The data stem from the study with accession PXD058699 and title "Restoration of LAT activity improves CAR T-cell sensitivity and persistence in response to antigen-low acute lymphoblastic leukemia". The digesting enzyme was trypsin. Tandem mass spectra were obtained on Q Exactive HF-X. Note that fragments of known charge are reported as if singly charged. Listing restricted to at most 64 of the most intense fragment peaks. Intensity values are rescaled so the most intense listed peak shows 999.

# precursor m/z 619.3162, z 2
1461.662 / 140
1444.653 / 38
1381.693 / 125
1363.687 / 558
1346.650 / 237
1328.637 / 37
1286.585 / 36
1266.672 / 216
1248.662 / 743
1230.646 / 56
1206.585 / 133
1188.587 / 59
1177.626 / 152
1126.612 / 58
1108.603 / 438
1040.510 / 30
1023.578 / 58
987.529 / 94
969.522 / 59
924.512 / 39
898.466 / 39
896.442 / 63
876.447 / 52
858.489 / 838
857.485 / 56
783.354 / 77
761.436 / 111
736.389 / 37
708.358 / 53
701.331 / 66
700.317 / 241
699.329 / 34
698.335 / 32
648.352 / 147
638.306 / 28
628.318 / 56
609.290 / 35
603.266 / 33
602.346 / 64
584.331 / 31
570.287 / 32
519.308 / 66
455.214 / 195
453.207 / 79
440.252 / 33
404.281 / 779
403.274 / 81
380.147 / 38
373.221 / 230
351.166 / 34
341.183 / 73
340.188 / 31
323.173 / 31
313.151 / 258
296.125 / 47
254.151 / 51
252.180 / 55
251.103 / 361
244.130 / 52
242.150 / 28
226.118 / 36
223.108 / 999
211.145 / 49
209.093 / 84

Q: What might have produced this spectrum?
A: SYEPLEDPGVK(+4)
Estimated confidence: near certain, 99%

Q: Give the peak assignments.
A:
a2	223.108
b2	251.103
internal PGV	254.151
internal EPL	340.188
b3	380.147
y4	404.281
internal PLED	455.214
y5	519.308
internal PLEDPG	609.290
y6	648.352
y7	761.436
y8	858.489
y9-H2O	969.522
y9	987.529

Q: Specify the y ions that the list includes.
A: y4, y5, y6, y7, y8 and y9.

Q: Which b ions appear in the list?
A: b2 and b3.

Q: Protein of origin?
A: Transaldolase (TALDO1, P37837), residues 205 to 215.

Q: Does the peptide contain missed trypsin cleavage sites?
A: Count: 0.